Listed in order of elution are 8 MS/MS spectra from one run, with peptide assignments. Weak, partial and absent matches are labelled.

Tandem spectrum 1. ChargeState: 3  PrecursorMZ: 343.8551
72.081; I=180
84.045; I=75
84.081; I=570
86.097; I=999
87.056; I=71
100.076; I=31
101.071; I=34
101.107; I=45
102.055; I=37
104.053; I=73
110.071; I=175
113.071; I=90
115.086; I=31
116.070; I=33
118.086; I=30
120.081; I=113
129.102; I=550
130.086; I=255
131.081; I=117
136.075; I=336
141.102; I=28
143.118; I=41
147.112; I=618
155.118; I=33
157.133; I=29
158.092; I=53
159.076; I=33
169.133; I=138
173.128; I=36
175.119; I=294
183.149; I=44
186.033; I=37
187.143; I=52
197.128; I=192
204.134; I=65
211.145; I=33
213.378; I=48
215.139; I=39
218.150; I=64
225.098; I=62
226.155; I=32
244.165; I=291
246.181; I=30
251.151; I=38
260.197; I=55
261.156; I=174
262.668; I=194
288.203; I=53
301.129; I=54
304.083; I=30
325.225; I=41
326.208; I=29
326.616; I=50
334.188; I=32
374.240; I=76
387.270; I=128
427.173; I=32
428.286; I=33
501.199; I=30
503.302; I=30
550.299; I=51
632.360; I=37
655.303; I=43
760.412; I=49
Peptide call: KYEAYIGGK picked at isotope +1 (good)
Peak assignments:
72.081; I=180 [unknown]
84.045; I=75 [Imm-E-H2O]
84.081; I=570 [Imm-K-NH3]
86.097; I=999 [Imm-L/I]
87.056; I=71 [unknown]
100.076; I=31 [unknown]
101.071; I=34 [unknown]
101.107; I=45 [a1]
102.055; I=37 [Imm-E]
104.053; I=73 [unknown]
110.071; I=175 [unknown]
113.071; I=90 [unknown]
115.086; I=31 [unknown]
116.070; I=33 [unknown]
118.086; I=30 [unknown]
120.081; I=113 [unknown]
129.102; I=550 [y1-H2O]
130.086; I=255 [y1-NH3]
131.081; I=117 [y3(2+)]
136.075; I=336 [Imm-Y]
141.102; I=28 [unknown]
143.118; I=41 [unknown]
147.112; I=618 [y1]
155.118; I=33 [unknown]
157.133; I=29 [unknown]
158.092; I=53 [unknown]
159.076; I=33 [unknown]
169.133; I=138 [unknown]
173.128; I=36 [unknown]
175.119; I=294 [unknown]
183.149; I=44 [unknown]
186.033; I=37 [unknown]
187.143; I=52 [unknown]
197.128; I=192 [unknown]
204.134; I=65 [y2]
211.145; I=33 [unknown]
213.378; I=48 [unknown]
215.139; I=39 [unknown]
218.150; I=64 [unknown]
225.098; I=62 [unknown]
226.155; I=32 [unknown]
244.165; I=291 [unknown]
246.181; I=30 [unknown]
251.151; I=38 [unknown]
260.197; I=55 [unknown]
261.156; I=174 [y3]
262.668; I=194 [unknown]
288.203; I=53 [unknown]
301.129; I=54 [unknown]
304.083; I=30 [unknown]
325.225; I=41 [unknown]
326.208; I=29 [unknown]
326.616; I=50 [unknown]
334.188; I=32 [unknown]
374.240; I=76 [y4]
387.270; I=128 [unknown]
427.173; I=32 [unknown]
428.286; I=33 [unknown]
501.199; I=30 [unknown]
503.302; I=30 [unknown]
550.299; I=51 [unknown]
632.360; I=37 [unknown]
655.303; I=43 [b5]
760.412; I=49 [unknown]

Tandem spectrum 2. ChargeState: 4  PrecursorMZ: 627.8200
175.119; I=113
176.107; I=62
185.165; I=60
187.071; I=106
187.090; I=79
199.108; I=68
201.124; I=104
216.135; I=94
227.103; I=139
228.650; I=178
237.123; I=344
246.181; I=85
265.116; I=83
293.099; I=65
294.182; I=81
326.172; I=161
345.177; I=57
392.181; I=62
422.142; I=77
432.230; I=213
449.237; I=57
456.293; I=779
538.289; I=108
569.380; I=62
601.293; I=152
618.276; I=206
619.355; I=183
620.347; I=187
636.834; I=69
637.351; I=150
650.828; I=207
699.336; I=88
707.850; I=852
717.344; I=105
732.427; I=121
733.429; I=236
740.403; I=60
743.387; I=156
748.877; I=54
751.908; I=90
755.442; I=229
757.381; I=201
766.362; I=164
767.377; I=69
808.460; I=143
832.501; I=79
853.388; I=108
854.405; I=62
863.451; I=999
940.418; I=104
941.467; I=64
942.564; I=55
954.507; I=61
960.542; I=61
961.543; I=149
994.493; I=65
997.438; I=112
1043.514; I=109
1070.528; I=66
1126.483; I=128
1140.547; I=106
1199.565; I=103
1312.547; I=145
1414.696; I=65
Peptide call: SKETDNVRVN(+0.98)GVNVMPEVYEVK picked at isotope +1 (fair) or SKETDN(+0.98)VRVNGVNVMPEVYEVK picked at isotope +1 (speculative)
Peak assignments (first sequence):
175.119; I=113 [unknown]
176.107; I=62 [unknown]
185.165; I=60 [unknown]
187.071; I=106 [unknown]
187.090; I=79 [unknown]
199.108; I=68 [b2-NH3]
201.124; I=104 [unknown]
216.135; I=94 [b2]
227.103; I=139 [unknown]
228.650; I=178 [unknown]
237.123; I=344 [unknown]
246.181; I=85 [y2]
265.116; I=83 [unknown]
293.099; I=65 [unknown]
294.182; I=81 [unknown]
326.172; I=161 [int PEV]
345.177; I=57 [b3]
392.181; I=62 [int EVY]
422.142; I=77 [unknown]
432.230; I=213 [y7(2+)]
449.237; I=57 [unknown]
456.293; I=779 [unknown]
538.289; I=108 [y4]
569.380; I=62 [unknown]
601.293; I=152 [b11(2+)]
618.276; I=206 [int PEVYE]
619.355; I=183 [unknown]
620.347; I=187 [unknown]
636.834; I=69 [unknown]
637.351; I=150 [y5]
650.828; I=207 [b12(2+)]
699.336; I=88 [b13-NH3(2+)]
707.850; I=852 [b13(2+)]
717.344; I=105 [int PEVYEV]
732.427; I=121 [unknown]
733.429; I=236 [unknown]
740.403; I=60 [unknown]
743.387; I=156 [unknown]
748.877; I=54 [b14-NH3(2+)]
751.908; I=90 [unknown]
755.442; I=229 [unknown]
757.381; I=201 [b14(2+)]
766.362; I=164 [unknown]
767.377; I=69 [unknown]
808.460; I=143 [unknown]
832.501; I=79 [unknown]
853.388; I=108 [unknown]
854.405; I=62 [unknown]
863.451; I=999 [y7]
940.418; I=104 [unknown]
941.467; I=64 [unknown]
942.564; I=55 [unknown]
954.507; I=61 [unknown]
960.542; I=61 [unknown]
961.543; I=149 [unknown]
994.493; I=65 [y8]
997.438; I=112 [unknown]
1043.514; I=109 [unknown]
1070.528; I=66 [unknown]
1126.483; I=128 [unknown]
1140.547; I=106 [unknown]
1199.565; I=103 [unknown]
1312.547; I=145 [unknown]
1414.696; I=65 [b13]

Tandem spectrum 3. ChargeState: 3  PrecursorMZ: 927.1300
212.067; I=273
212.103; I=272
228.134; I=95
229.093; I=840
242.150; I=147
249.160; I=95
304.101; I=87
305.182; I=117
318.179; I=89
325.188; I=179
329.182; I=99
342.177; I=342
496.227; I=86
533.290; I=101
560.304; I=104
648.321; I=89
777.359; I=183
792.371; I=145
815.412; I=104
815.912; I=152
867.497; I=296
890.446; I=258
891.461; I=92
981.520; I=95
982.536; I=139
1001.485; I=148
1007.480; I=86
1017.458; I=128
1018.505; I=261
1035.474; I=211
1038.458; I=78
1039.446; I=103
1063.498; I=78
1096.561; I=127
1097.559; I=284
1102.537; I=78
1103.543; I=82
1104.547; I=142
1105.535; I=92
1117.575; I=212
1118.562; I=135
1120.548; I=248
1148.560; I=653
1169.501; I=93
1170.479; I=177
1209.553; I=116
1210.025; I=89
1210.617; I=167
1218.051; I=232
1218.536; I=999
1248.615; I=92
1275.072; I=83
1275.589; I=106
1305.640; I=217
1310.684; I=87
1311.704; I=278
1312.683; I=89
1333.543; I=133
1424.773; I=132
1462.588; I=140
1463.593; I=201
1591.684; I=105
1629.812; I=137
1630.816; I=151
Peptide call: IYDEREQTIPNLGMVQLEDVETGK picked at isotope +2 (good)
Peak assignments:
212.067; I=273 [unknown]
212.103; I=272 [unknown]
228.134; I=95 [unknown]
229.093; I=840 [unknown]
242.150; I=147 [unknown]
249.160; I=95 [a2]
304.101; I=87 [unknown]
305.182; I=117 [y3]
318.179; I=89 [unknown]
325.188; I=179 [int IPN]
329.182; I=99 [unknown]
342.177; I=342 [unknown]
496.227; I=86 [unknown]
533.290; I=101 [y5]
560.304; I=104 [unknown]
648.321; I=89 [y6]
777.359; I=183 [y7]
792.371; I=145 [unknown]
815.412; I=104 [y15(2+)]
815.912; I=152 [y15(2+)+i]
867.497; I=296 [unknown]
890.446; I=258 [y8]
891.461; I=92 [unknown]
981.520; I=95 [unknown]
982.536; I=139 [unknown]
1001.485; I=148 [y9-NH3]
1007.480; I=86 [a8]
1017.458; I=128 [b8-H2O]
1018.505; I=261 [y9]
1035.474; I=211 [b8]
1038.458; I=78 [unknown]
1039.446; I=103 [unknown]
1063.498; I=78 [unknown]
1096.561; I=127 [unknown]
1097.559; I=284 [unknown]
1102.537; I=78 [unknown]
1103.543; I=82 [unknown]
1104.547; I=142 [unknown]
1105.535; I=92 [unknown]
1117.575; I=212 [y10]
1118.562; I=135 [unknown]
1120.548; I=248 [unknown]
1148.560; I=653 [b9]
1169.501; I=93 [unknown]
1170.479; I=177 [unknown]
1209.553; I=116 [unknown]
1210.025; I=89 [unknown]
1210.617; I=167 [unknown]
1218.051; I=232 [unknown]
1218.536; I=999 [unknown]
1248.615; I=92 [y11]
1275.072; I=83 [unknown]
1275.589; I=106 [unknown]
1305.640; I=217 [y12]
1310.684; I=87 [unknown]
1311.704; I=278 [unknown]
1312.683; I=89 [unknown]
1333.543; I=133 [unknown]
1424.773; I=132 [unknown]
1462.588; I=140 [unknown]
1463.593; I=201 [unknown]
1591.684; I=105 [unknown]
1629.812; I=137 [y15]
1630.816; I=151 [y15+i]

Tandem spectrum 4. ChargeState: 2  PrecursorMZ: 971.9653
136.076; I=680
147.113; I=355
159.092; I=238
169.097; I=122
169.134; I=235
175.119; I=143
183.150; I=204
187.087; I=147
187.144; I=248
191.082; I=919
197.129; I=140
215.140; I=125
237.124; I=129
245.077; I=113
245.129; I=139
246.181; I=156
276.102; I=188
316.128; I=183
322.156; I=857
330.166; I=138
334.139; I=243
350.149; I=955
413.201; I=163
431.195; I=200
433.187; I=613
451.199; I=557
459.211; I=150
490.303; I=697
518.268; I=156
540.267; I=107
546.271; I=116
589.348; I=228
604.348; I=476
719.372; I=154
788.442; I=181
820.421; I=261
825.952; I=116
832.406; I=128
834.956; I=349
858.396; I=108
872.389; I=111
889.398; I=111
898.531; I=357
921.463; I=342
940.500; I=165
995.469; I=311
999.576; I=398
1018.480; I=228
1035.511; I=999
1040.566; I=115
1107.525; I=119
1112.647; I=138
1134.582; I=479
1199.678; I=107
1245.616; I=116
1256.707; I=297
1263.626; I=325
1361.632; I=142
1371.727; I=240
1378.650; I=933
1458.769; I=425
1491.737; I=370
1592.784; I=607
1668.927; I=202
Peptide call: YWTIDEVNTTDNPFVK picked at isotope +1 (firm)
Peak assignments:
136.076; I=680 [Imm-Y]
147.113; I=355 [y1]
159.092; I=238 [Imm-W]
169.097; I=122 [unknown]
169.134; I=235 [unknown]
175.119; I=143 [unknown]
183.150; I=204 [unknown]
187.087; I=147 [unknown]
187.144; I=248 [int TI-CO]
191.082; I=919 [unknown]
197.129; I=140 [int TI-H2O]
215.140; I=125 [int TI]
237.124; I=129 [unknown]
245.077; I=113 [int DE]
245.129; I=139 [int PF]
246.181; I=156 [y2]
276.102; I=188 [unknown]
316.128; I=183 [unknown]
322.156; I=857 [a2]
330.166; I=138 [int TID]
334.139; I=243 [unknown]
350.149; I=955 [b2]
413.201; I=163 [unknown]
431.195; I=200 [unknown]
433.187; I=613 [b3-H2O]
451.199; I=557 [b3]
459.211; I=150 [int TIDE]
490.303; I=697 [y4]
518.268; I=156 [unknown]
540.267; I=107 [unknown]
546.271; I=116 [b4-H2O]
589.348; I=228 [unknown]
604.348; I=476 [y5]
719.372; I=154 [y6]
788.442; I=181 [unknown]
820.421; I=261 [y7]
825.952; I=116 [unknown]
832.406; I=128 [unknown]
834.956; I=349 [unknown]
858.396; I=108 [unknown]
872.389; I=111 [unknown]
889.398; I=111 [unknown]
898.531; I=357 [unknown]
921.463; I=342 [y8]
940.500; I=165 [unknown]
995.469; I=311 [unknown]
999.576; I=398 [unknown]
1018.480; I=228 [y9-NH3]
1035.511; I=999 [y9]
1040.566; I=115 [unknown]
1107.525; I=119 [unknown]
1112.647; I=138 [unknown]
1134.582; I=479 [y10]
1199.678; I=107 [unknown]
1245.616; I=116 [y11-H2O]
1256.707; I=297 [unknown]
1263.626; I=325 [y11]
1361.632; I=142 [y12-NH3]
1371.727; I=240 [unknown]
1378.650; I=933 [y12]
1458.769; I=425 [unknown]
1491.737; I=370 [y13]
1592.784; I=607 [y14]
1668.927; I=202 [unknown]

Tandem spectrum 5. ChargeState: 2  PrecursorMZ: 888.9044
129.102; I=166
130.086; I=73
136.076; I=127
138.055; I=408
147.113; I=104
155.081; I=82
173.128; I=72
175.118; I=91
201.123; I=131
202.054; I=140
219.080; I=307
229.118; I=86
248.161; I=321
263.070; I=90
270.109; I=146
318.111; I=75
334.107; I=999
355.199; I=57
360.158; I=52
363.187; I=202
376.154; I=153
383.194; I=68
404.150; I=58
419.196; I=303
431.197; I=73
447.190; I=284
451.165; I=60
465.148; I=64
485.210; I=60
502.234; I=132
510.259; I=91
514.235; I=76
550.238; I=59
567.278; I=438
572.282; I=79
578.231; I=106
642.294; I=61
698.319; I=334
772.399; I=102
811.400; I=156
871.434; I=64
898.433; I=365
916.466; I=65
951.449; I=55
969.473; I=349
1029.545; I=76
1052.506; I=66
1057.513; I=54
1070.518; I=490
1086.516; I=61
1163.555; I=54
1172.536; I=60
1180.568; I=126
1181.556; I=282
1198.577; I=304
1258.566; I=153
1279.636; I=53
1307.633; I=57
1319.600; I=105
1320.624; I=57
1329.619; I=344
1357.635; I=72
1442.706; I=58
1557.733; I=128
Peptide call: AM(+15.99)DLMQTASLMGFDTK picked at isotope +1 (firm)
Peak assignments:
129.102; I=166 [y1-H2O]
130.086; I=73 [y1-NH3]
136.076; I=127 [unknown]
138.055; I=408 [unknown]
147.113; I=104 [y1]
155.081; I=82 [b2-CH4SO]
173.128; I=72 [int SL-CO]
175.118; I=91 [unknown]
201.123; I=131 [int SL]
202.054; I=140 [unknown]
219.080; I=307 [b2]
229.118; I=86 [int DL]
248.161; I=321 [y2]
263.070; I=90 [int M(+15.99)D]
270.109; I=146 [b3-CH4SO]
318.111; I=75 [unknown]
334.107; I=999 [b3]
355.199; I=57 [unknown]
360.158; I=52 [int DLM]
363.187; I=202 [y3]
376.154; I=153 [int M(+15.99)DL]
383.194; I=68 [b4-CH4SO]
404.150; I=58 [unknown]
419.196; I=303 [a4]
431.197; I=73 [unknown]
447.190; I=284 [b4]
451.165; I=60 [int MGFD]
465.148; I=64 [unknown]
485.210; I=60 [unknown]
502.234; I=132 [unknown]
510.259; I=91 [y4]
514.235; I=76 [b5-CH4SO]
550.238; I=59 [a5]
567.278; I=438 [y5]
572.282; I=79 [unknown]
578.231; I=106 [b5]
642.294; I=61 [b6-CH4SO]
698.319; I=334 [y6]
772.399; I=102 [unknown]
811.400; I=156 [y7]
871.434; I=64 [unknown]
898.433; I=365 [y8]
916.466; I=65 [unknown]
951.449; I=55 [unknown]
969.473; I=349 [y9]
1029.545; I=76 [unknown]
1052.506; I=66 [y10-H2O]
1057.513; I=54 [unknown]
1070.518; I=490 [y10]
1086.516; I=61 [unknown]
1163.555; I=54 [unknown]
1172.536; I=60 [unknown]
1180.568; I=126 [y11-H2O]
1181.556; I=282 [y11-NH3]
1198.577; I=304 [y11]
1258.566; I=153 [unknown]
1279.636; I=53 [unknown]
1307.633; I=57 [unknown]
1319.600; I=105 [unknown]
1320.624; I=57 [unknown]
1329.619; I=344 [y12]
1357.635; I=72 [unknown]
1442.706; I=58 [y13]
1557.733; I=128 [y14]

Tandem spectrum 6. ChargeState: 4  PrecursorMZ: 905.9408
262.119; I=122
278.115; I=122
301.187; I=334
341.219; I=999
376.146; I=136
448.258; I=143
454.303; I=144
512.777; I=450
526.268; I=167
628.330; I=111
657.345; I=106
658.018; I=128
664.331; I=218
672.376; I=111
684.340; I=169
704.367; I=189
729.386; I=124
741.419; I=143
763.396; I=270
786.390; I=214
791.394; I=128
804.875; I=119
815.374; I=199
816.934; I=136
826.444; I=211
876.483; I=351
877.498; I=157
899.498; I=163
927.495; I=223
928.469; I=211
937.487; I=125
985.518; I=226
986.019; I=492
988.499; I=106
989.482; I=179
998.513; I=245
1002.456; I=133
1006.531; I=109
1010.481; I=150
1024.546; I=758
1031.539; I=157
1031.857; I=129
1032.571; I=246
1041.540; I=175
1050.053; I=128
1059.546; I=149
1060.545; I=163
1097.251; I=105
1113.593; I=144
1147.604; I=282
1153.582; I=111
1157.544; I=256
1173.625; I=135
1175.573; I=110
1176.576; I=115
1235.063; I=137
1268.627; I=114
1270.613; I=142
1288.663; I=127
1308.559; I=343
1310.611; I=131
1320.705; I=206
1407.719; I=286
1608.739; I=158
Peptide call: LDFNPMTDKLINEKGEEVMFDEPTGWELPPK picked at isotope +1 (good)
Peak assignments:
262.119; I=122 [unknown]
278.115; I=122 [unknown]
301.187; I=334 [unknown]
341.219; I=999 [y3]
376.146; I=136 [unknown]
448.258; I=143 [unknown]
454.303; I=144 [y4]
512.777; I=450 [y9(2+)]
526.268; I=167 [int WELP]
628.330; I=111 [unknown]
657.345; I=106 [unknown]
658.018; I=128 [unknown]
664.331; I=218 [unknown]
672.376; I=111 [unknown]
684.340; I=169 [int PTGWEL]
704.367; I=189 [unknown]
729.386; I=124 [unknown]
741.419; I=143 [unknown]
763.396; I=270 [unknown]
786.390; I=214 [unknown]
791.394; I=128 [unknown]
804.875; I=119 [unknown]
815.374; I=199 [unknown]
816.934; I=136 [unknown]
826.444; I=211 [y7]
876.483; I=351 [unknown]
877.498; I=157 [unknown]
899.498; I=163 [unknown]
927.495; I=223 [y8]
928.469; I=211 [unknown]
937.487; I=125 [unknown]
985.518; I=226 [unknown]
986.019; I=492 [unknown]
988.499; I=106 [unknown]
989.482; I=179 [unknown]
998.513; I=245 [unknown]
1002.456; I=133 [unknown]
1006.531; I=109 [y9-H2O]
1010.481; I=150 [unknown]
1024.546; I=758 [y9]
1031.539; I=157 [unknown]
1031.857; I=129 [unknown]
1032.571; I=246 [unknown]
1041.540; I=175 [unknown]
1050.053; I=128 [unknown]
1059.546; I=149 [unknown]
1060.545; I=163 [unknown]
1097.251; I=105 [unknown]
1113.593; I=144 [unknown]
1147.604; I=282 [unknown]
1153.582; I=111 [y10]
1157.544; I=256 [unknown]
1173.625; I=135 [unknown]
1175.573; I=110 [b10]
1176.576; I=115 [b20(2+)]
1235.063; I=137 [unknown]
1268.627; I=114 [y11]
1270.613; I=142 [y22-H2O(2+)]
1288.663; I=127 [b11]
1308.559; I=343 [unknown]
1310.611; I=131 [unknown]
1320.705; I=206 [unknown]
1407.719; I=286 [unknown]
1608.739; I=158 [unknown]

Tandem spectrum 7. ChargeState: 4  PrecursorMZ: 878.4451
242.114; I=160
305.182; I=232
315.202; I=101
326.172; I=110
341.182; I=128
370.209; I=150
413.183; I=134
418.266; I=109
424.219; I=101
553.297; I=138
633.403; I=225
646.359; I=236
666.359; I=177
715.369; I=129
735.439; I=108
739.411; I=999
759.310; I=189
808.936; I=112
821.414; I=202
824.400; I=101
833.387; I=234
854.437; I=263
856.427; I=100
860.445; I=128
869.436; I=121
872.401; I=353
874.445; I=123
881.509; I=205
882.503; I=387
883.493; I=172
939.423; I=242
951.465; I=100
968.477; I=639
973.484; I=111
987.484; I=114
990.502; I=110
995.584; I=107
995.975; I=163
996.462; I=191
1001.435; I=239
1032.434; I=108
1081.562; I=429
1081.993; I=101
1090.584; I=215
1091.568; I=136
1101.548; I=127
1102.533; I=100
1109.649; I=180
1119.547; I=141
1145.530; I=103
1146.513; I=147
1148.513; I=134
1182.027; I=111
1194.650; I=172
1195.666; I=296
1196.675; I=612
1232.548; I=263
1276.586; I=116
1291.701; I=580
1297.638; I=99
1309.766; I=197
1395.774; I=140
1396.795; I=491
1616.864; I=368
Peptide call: N(+0.98)IPEWQM(+15.99)AIEFQNKFPDLPLINDPSHITGK picked at isotope +1 (tentative) or NIPEWQM(+15.99)AIEFQNKFPDLPLINDPSHITGK picked at isotope +2 (speculative) or NIPEWQM(+15.99)AIEFQN(+0.98)KFPDLPLINDPSHITGK picked at isotope +1 (speculative)
Peak assignments (first sequence):
242.114; I=160 [unknown]
305.182; I=232 [y3]
315.202; I=101 [unknown]
326.172; I=110 [b3]
341.182; I=128 [unknown]
370.209; I=150 [y7(2+)]
413.183; I=134 [int PEW]
418.266; I=109 [y4]
424.219; I=101 [unknown]
553.297; I=138 [int PLIND]
633.403; I=225 [unknown]
646.359; I=236 [y12(2+)]
666.359; I=177 [unknown]
715.369; I=129 [unknown]
735.439; I=108 [unknown]
739.411; I=999 [y7]
759.310; I=189 [int PEWQM(+15.99)A]
808.936; I=112 [y15(2+)]
821.414; I=202 [unknown]
824.400; I=101 [unknown]
833.387; I=234 [unknown]
854.437; I=263 [y8]
856.427; I=100 [unknown]
860.445; I=128 [unknown]
869.436; I=121 [unknown]
872.401; I=353 [unknown]
874.445; I=123 [unknown]
881.509; I=205 [unknown]
882.503; I=387 [unknown]
883.493; I=172 [unknown]
939.423; I=242 [unknown]
951.465; I=100 [unknown]
968.477; I=639 [y9]
973.484; I=111 [unknown]
987.484; I=114 [unknown]
990.502; I=110 [unknown]
995.584; I=107 [unknown]
995.975; I=163 [b16(2+)]
996.462; I=191 [unknown]
1001.435; I=239 [unknown]
1032.434; I=108 [unknown]
1081.562; I=429 [y10]
1081.993; I=101 [unknown]
1090.584; I=215 [unknown]
1091.568; I=136 [unknown]
1101.548; I=127 [unknown]
1102.533; I=100 [unknown]
1109.649; I=180 [unknown]
1119.547; I=141 [unknown]
1145.530; I=103 [unknown]
1146.513; I=147 [unknown]
1148.513; I=134 [unknown]
1182.027; I=111 [unknown]
1194.650; I=172 [y11]
1195.666; I=296 [unknown]
1196.675; I=612 [unknown]
1232.548; I=263 [unknown]
1276.586; I=116 [unknown]
1291.701; I=580 [y12]
1297.638; I=99 [unknown]
1309.766; I=197 [unknown]
1395.774; I=140 [unknown]
1396.795; I=491 [unknown]
1616.864; I=368 [y15]

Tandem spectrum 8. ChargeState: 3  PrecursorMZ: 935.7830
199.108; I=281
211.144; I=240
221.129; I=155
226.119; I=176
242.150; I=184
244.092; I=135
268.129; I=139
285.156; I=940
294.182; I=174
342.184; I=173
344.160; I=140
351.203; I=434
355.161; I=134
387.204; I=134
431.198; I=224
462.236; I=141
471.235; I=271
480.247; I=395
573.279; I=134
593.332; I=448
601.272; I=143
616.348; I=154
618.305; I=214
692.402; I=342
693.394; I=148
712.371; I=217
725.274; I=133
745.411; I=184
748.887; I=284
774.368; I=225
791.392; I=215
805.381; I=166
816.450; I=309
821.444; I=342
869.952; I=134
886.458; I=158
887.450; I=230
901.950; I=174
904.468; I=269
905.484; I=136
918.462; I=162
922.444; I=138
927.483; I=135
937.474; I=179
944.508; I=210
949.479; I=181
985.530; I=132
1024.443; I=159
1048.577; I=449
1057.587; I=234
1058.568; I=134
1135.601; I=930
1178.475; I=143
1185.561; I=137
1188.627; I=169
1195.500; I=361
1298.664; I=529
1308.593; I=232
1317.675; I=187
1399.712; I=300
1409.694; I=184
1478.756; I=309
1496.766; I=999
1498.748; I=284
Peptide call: NGIWFFDEGELPTYSLNEVIEGFK picked at isotope +1 (firm)
Peak assignments:
199.108; I=281 [int PT]
211.144; I=240 [int LP]
221.129; I=155 [unknown]
226.119; I=176 [unknown]
242.150; I=184 [unknown]
244.092; I=135 [int NE]
268.129; I=139 [b3-NH3]
285.156; I=940 [b3]
294.182; I=174 [y2]
342.184; I=173 [unknown]
344.160; I=140 [unknown]
351.203; I=434 [y3]
355.161; I=134 [unknown]
387.204; I=134 [unknown]
431.198; I=224 [unknown]
462.236; I=141 [y4-H2O]
471.235; I=271 [b4]
480.247; I=395 [y4]
573.279; I=134 [unknown]
593.332; I=448 [y5]
601.272; I=143 [b5-NH3]
616.348; I=154 [unknown]
618.305; I=214 [b5]
692.402; I=342 [y6]
693.394; I=148 [unknown]
712.371; I=217 [unknown]
725.274; I=133 [unknown]
745.411; I=184 [unknown]
748.887; I=284 [y13(2+)]
774.368; I=225 [unknown]
791.392; I=215 [unknown]
805.381; I=166 [unknown]
816.450; I=309 [unknown]
821.444; I=342 [y7]
869.952; I=134 [y15(2+)]
886.458; I=158 [unknown]
887.450; I=230 [unknown]
901.950; I=174 [unknown]
904.468; I=269 [unknown]
905.484; I=136 [unknown]
918.462; I=162 [y8-NH3]
922.444; I=138 [unknown]
927.483; I=135 [unknown]
937.474; I=179 [unknown]
944.508; I=210 [unknown]
949.479; I=181 [unknown]
985.530; I=132 [unknown]
1024.443; I=159 [unknown]
1048.577; I=449 [y9]
1057.587; I=234 [unknown]
1058.568; I=134 [unknown]
1135.601; I=930 [y10]
1178.475; I=143 [b10-NH3]
1185.561; I=137 [unknown]
1188.627; I=169 [unknown]
1195.500; I=361 [b10]
1298.664; I=529 [y11]
1308.593; I=232 [b11]
1317.675; I=187 [unknown]
1399.712; I=300 [y12]
1409.694; I=184 [unknown]
1478.756; I=309 [y13-H2O]
1496.766; I=999 [y13]
1498.748; I=284 [unknown]

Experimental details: Sampled organism(s): Maribacter sp. MAR_2009_72. Sample details: strain: MAR_2009_72 (DSM 29384); material: cells; medium: HaHa_100V with 0.3 g/L casamino acids; treatment: galactose; dose: 2 g/L; time: harvest at OD600 0.25. Proteins were cut into peptides with trypsin. Instrument: Q Exactive HF, HCD.